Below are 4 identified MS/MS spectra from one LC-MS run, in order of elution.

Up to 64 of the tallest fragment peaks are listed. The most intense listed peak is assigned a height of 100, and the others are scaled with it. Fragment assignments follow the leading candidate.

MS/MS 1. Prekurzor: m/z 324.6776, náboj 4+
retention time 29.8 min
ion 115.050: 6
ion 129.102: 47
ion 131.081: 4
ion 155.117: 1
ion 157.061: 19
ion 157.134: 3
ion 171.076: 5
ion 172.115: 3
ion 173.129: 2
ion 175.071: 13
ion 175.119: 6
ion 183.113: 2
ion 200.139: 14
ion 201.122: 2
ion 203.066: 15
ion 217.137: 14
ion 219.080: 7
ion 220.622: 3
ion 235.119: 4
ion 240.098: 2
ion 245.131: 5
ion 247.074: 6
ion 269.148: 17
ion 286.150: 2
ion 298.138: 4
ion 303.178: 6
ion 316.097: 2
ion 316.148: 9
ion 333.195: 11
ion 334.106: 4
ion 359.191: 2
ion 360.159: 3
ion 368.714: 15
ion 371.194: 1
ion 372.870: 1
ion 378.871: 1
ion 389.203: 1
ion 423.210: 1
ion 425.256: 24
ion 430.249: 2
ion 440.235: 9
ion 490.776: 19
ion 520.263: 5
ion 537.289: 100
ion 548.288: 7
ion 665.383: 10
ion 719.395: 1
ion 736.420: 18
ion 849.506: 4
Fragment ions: y4 at 537.289, y7²⁺ at 425.256, y8²⁺ at 490.776, y6 at 736.420, y4²⁺ at 269.148, int SD at 203.066, y6²⁺ at 368.714, int AK at 200.139, int ML-CO at 217.137, int SD-CO at 175.071, y5²⁺ at 333.195, y5 at 665.383, b3 at 316.148, y3 at 440.235, y9²⁺ at 548.288, int DM-CO at 219.080, y2 at 303.178, y1 at 175.119, int DM at 247.074, int ML at 245.131, y4-NH3 at 520.263, y7 at 849.506, int PH at 235.119, int SDM at 334.106, b3-H2O at 298.138, int DML at 360.159, y3²⁺ at 220.622, int SDM-H2O at 316.097, b2-H2O at 183.113, a2 at 173.129, y2-NH3 at 286.150, b2 at 201.122, y3-NH3 at 423.210, y6-NH3 at 719.395
Hits:
1. LSDMLAKPHQR (firm, 99%)

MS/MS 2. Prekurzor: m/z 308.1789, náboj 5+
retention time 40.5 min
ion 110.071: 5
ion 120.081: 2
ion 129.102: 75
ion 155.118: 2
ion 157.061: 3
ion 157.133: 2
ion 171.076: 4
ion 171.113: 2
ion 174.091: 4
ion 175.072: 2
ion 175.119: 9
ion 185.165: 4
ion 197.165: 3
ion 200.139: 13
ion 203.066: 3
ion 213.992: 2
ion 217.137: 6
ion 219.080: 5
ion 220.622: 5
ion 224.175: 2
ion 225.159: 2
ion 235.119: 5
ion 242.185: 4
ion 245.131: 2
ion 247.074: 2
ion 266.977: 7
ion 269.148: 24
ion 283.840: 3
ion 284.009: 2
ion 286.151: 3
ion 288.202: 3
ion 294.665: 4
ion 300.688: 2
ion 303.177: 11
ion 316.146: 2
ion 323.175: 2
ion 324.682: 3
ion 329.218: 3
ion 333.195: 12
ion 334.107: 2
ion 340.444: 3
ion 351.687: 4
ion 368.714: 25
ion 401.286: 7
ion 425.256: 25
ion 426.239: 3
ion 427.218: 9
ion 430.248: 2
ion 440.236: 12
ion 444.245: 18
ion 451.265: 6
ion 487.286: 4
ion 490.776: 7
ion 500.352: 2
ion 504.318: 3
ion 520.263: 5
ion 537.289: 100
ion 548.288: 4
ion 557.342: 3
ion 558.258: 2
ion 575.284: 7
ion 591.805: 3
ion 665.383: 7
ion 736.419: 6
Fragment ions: y4 at 537.289, y6²⁺ at 368.714, y7²⁺ at 425.256, y4²⁺ at 269.148, int KLSD at 444.245, int AK at 200.139, y5²⁺ at 333.195, y3 at 440.236, y2 at 303.177, y1 at 175.119, y8²⁺ at 490.776, y5 at 665.383, int ML-CO at 217.137, y6 at 736.419, y4-NH3 at 520.263, y3²⁺ at 220.622, int DM-CO at 219.080, int PH at 235.119, H immonium at 110.071, y9²⁺ at 548.288, b2 at 242.185, y2-NH3 at 286.151, y10²⁺ at 591.805, int SD at 203.066, y7³⁺ at 283.840, y5-NH3²⁺ at 324.682, int KLS at 329.218, b2-NH3 at 225.159, int ML at 245.131, int DM at 247.074, int SDM at 334.107, b2-H2O at 224.175, int SD-CO at 175.072
Hits:
1. LKLSDMLAKPHQR (firm, 99%)

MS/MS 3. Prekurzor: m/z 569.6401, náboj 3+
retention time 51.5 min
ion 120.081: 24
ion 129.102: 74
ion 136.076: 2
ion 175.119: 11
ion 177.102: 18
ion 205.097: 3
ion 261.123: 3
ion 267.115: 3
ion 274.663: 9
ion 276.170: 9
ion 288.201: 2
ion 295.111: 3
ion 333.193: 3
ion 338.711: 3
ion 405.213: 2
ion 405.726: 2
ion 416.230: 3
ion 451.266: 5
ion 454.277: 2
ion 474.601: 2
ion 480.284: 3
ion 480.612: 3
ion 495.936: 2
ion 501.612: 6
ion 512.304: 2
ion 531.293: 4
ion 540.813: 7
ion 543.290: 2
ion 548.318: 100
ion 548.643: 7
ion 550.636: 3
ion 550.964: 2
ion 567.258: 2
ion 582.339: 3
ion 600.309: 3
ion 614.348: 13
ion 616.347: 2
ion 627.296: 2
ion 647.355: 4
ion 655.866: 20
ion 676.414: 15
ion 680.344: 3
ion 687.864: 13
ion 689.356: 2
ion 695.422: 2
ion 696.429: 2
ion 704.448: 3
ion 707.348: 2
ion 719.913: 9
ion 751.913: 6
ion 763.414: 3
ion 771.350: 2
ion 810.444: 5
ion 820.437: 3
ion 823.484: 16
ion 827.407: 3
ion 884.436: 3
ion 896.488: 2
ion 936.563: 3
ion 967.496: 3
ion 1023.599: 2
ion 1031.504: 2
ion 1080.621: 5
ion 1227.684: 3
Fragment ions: y4 at 548.318, F immonium at 120.081, y11-CH4SO²⁺ at 655.866, a2 at 177.102, y6 at 823.484, y5 at 676.414, y11²⁺ at 687.864, y10²⁺ at 614.348, y1 at 175.119, int FK at 276.170, y12-CH4SO²⁺ at 719.913, y4²⁺ at 274.663, y9²⁺ at 540.813, y12²⁺ at 751.913, y12³⁺ at 501.612, y3 at 451.266, y9 at 1080.621, y4-NH3 at 531.293, y5²⁺ at 338.711, b2 at 205.097, int PY at 261.123, int M[Oxidation]F-CO at 267.115, b8 at 884.436, b8-CH4SO at 820.437, int M[Oxidation]F at 295.111, y13³⁺ at 550.636, b4-CH4SO at 416.230, y7 at 936.563, b3 at 333.193, y10 at 1227.684, b9 at 1031.504, b7 at 771.350, y2 at 288.201, b7-CH4SO at 707.348, b5 at 627.296, y8 at 1023.599, Y immonium at 136.076, int FGSL at 405.213, y8²⁺ at 512.304
Hits:
1. GFKM[Oxidation]FGSLFKPYIR (firm, 99%)

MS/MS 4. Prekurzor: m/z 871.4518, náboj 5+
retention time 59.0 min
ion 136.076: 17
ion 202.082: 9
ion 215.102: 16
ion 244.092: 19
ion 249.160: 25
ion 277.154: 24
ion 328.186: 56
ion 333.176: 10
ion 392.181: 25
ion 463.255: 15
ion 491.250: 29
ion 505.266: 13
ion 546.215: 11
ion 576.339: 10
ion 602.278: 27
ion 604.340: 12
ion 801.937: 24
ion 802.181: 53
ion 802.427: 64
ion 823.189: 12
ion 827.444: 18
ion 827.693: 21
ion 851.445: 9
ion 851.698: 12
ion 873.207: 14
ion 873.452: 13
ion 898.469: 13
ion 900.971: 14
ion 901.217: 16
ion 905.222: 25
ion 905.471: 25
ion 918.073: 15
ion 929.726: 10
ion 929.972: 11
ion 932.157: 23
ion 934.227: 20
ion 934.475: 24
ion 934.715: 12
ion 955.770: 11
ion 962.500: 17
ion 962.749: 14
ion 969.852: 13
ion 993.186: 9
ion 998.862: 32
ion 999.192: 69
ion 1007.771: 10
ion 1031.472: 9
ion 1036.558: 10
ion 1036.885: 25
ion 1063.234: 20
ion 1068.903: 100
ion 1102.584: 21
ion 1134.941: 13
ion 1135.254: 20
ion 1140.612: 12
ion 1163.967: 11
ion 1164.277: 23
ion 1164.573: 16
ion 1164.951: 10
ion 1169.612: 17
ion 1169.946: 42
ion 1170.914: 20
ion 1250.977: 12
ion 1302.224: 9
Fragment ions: y29³⁺ at 1068.903, y27³⁺ isotope at 999.192, b3 at 328.186, y32³⁺ isotope at 1169.946, y27³⁺ at 998.862, b4 at 491.250, y6 at 602.278, y28³⁺ isotope at 1036.885, int DIY at 392.181, y25³⁺ at 932.157, y30³⁺ at 1102.584, y32³⁺ at 1169.612, Y immonium at 136.076, b2 at 215.102, a4 at 463.255, y9 at 898.469, y26³⁺ at 969.852, int DIYL at 505.266, y31³⁺ at 1140.612, b5 at 604.340, a5 at 576.339, y3 at 333.176, y28³⁺ at 1036.558, b9-NH3 at 1031.472
Hits:
1. VDIYLDQSNTPLSLTFEAYRFGGHYLRVKAPAKPGDEGK (good, 90%)

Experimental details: The material is from Homo sapiens. The proteins underwent trypsin digestion. Tandem mass spectra were obtained by HCD.